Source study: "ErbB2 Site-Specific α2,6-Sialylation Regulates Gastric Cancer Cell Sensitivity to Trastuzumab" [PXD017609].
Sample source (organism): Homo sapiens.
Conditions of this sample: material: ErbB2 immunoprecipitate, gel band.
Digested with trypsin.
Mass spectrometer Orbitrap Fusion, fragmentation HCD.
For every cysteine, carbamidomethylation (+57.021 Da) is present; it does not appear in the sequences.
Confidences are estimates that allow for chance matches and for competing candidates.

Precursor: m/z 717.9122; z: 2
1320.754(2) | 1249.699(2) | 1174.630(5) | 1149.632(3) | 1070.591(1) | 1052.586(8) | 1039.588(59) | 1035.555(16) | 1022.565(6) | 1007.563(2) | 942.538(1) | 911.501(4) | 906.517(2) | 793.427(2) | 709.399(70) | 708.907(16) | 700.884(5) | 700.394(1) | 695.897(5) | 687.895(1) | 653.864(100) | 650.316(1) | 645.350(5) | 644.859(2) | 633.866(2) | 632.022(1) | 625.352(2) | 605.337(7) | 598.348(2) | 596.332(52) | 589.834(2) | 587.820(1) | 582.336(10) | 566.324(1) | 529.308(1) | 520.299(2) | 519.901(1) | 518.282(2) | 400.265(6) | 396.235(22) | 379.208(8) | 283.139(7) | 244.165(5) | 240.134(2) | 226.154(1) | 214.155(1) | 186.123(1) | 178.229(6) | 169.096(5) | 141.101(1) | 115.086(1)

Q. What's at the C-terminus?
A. Lysine (K).

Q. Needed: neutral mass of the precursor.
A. It comes to 1433.810 Da, via (m/z − 1.00728) × 2.

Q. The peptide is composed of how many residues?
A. Residues: 14.

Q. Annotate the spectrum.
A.
244.165  y2
400.265  y3
529.308  y4
942.538  y9
1039.588  y10
520.299  y10 2+
598.348  y11 2+
633.866  y12 2+
169.096  b2
240.134  b3
396.235  b4
793.427  b9
906.517  b10
1035.555  b11
518.282  b11 2+
596.332  b12 2+
644.859  b13 2+
226.154  y2-H2O
1022.565  y10-NH3
589.834  y11-NH3 2+
1249.699  y12-NH3
625.352  y12-NH3 2+
379.208  b4-NH3
1174.630  b12-NH3
587.820  b12-NH3 2+
141.101  a2
1007.563  a11
708.907  parent-H2O 2+
709.399  parent-NH3 2+

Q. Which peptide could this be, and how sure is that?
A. PAARPAGATLERPK, firm, 99%

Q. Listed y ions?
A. y2, y3, y4, y9, y10, y11 and y12.

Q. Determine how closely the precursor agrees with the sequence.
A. -0.3 ppm, based on a calculated m/z of 717.9124.